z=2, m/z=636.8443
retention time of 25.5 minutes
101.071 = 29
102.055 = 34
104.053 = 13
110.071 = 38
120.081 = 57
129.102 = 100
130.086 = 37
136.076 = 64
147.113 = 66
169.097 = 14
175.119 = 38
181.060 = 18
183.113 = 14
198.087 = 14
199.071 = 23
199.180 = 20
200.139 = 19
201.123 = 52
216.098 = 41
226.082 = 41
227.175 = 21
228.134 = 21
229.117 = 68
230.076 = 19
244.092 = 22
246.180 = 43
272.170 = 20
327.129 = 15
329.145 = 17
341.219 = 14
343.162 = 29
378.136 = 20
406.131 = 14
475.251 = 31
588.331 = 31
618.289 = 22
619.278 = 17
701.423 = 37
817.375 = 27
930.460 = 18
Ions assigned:
147.113  y1 +K
246.180  y2 +V
475.251  y4 +ND
588.331  y5 +I
701.423  y6 +L
244.092  b2 +EN
129.102  y1-H2O
130.086  y1-NH3
226.082  b2-H2O
327.129  b3-H2O
102.055  a1
216.098  a2
329.145  NDV internal
341.219  NIL internal
343.162  IND internal
Candidate: ENTNILINDVK
P(correct): 99%
Close rivals: none close
PTMs: none
Chemical formula: C54H93N15O20
Theoretical neutral mass: 1271.6721 Da
Mass error: +1.5 ppm
Species: Plasmodium falciparum
Neutral mass: 1271.674 Da
Order not shown by the fragments: E1-N2, T3-I5, N8-D9

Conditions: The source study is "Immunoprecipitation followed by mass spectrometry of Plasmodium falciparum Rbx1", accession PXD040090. Species of origin: Plasmodium falciparum 3D7. The sample: genotype: episomal PfRbx1-myc expression; treatment: Myc-Trap immunoprecipitation; extract: anti-Myc immunoprecipitate eluate. Proteins were subjected to digestion with trypsin. Setup: Q Exactive HF, HCD.